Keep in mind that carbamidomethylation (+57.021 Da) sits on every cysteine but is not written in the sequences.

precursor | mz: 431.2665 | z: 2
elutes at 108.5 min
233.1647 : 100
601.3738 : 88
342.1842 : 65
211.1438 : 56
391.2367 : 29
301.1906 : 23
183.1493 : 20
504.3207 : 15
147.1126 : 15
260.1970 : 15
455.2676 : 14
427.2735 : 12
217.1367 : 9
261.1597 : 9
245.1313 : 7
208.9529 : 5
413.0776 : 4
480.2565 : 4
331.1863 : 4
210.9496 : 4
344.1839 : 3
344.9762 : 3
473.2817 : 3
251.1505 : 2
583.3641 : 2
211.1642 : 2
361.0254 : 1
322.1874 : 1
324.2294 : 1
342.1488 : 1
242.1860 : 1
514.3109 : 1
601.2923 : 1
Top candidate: FIPLMIK 0.99
Modifications: none
Calculated monoisotopic mass: 860.5194 Da
Explained intensity: 90%
Bonds covered: 5 of 6
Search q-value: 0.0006
Residues whose order the peaks leave open: F1-I2
Assignments: y1 (147.1126) | IP-CO internal (183.1493) | IP internal (211.1438) | LM-CO internal (217.1367) | a2 (233.1647) | y2-H2O (242.1860) | LM internal (245.1313) | y2 (260.1970) | b2 (261.1597) | y5^2 (301.1906) | IPL internal (324.2294) | PLM internal (342.1842) | y3 (391.2367) | IPLM internal (455.2676) | y4 (504.3207) | y5 (601.3738)

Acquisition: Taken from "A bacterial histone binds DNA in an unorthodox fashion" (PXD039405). Conditions of this sample: organism: Bdellovibrio bacteriovorus; material: cells; extract: whole cell extract; method: Q Exactive, HCD, 120 min gradient. The peptides come from proteins digested with trypsin. Fragmentation method: HCD.